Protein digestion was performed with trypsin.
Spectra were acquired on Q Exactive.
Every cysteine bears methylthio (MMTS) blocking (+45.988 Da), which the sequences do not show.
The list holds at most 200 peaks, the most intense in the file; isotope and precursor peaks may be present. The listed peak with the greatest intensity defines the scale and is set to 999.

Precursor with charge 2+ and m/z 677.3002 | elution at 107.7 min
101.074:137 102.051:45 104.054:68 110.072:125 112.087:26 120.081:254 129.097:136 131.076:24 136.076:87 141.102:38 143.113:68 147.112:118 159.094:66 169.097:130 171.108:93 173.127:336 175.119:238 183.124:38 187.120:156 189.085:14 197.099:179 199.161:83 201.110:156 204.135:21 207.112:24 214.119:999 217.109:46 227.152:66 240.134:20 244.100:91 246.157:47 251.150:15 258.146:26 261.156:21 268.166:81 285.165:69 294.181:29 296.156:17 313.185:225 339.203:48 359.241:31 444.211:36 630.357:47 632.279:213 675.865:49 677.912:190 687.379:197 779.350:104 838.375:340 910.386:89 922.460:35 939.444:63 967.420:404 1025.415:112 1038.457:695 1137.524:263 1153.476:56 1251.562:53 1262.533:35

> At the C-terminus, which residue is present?
Arginine, symbol R.

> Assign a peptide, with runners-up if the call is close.
SIQDMFPNMDR, probability 0.99

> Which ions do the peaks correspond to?
173.13 [a2] | 120.08 [Imm-F] | 175.12 [y1] | 632.28 [y5] | 1025.42 [y8] | 779.35 [y6] | 910.39 [y7] | 104.05 [Imm-M] | 1153.48 [y9] | 444.21 [b4] | 112.09 [Imm-R-NH3]

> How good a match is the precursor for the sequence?
The computed m/z is 677.2999; the error is therefore +0.4 ppm.